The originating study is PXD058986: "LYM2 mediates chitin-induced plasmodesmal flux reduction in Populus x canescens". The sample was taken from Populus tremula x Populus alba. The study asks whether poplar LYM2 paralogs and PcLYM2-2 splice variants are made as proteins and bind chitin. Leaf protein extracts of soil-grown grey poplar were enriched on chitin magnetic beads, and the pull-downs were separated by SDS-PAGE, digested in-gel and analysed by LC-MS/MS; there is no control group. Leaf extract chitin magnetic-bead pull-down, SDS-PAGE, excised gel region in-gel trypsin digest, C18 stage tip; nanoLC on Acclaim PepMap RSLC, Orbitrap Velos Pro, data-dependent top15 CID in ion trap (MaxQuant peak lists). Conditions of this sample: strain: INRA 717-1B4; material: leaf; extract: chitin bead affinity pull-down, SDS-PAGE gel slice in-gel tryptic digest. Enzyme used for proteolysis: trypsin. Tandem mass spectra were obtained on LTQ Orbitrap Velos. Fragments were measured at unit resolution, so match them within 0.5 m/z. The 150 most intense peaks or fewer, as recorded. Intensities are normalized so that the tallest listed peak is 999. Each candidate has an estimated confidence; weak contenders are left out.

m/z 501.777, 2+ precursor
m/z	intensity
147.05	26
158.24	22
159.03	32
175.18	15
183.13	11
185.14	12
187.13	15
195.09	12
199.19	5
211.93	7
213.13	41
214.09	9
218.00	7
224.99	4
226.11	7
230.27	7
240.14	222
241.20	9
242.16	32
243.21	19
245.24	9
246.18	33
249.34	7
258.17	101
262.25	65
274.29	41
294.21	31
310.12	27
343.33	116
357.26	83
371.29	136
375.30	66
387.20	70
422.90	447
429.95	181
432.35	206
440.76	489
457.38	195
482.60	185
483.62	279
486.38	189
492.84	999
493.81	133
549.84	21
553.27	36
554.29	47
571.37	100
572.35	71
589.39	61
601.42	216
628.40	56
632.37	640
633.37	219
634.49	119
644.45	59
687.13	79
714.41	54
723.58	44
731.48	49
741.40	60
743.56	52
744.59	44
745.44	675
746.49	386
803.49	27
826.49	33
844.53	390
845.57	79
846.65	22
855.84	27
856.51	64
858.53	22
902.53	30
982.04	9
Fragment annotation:
mz,ion
147.05,y1
159.03,b2
240.14,b3-H2O
258.17,b3
262.25,y2
343.33,a4
357.26,y3-H2O
371.29,b4
375.30,y3
422.90,y8^2+
432.35,y4
486.38,y5-NH3
492.84,parent-H2O^2+
553.27,b6-H2O
571.37,b6
628.40,b7
632.37,y6
633.37,y6 iso1
723.58,b8-H2O
741.40,b8
745.44,y7
746.49,y7 iso1
826.49,y8-H2O
844.53,y8
845.57,y8 iso1
856.51,b9
Matches:
1. GTVIEAGLDK	99%
Formula: C43H75N11O16
Theoretical neutral mass: 1001.5393 Da
Intensity explained: 65%
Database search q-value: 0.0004
Observed mass: 1001.539 Da
Order not shown by the fragments: G1-T2, E5-A6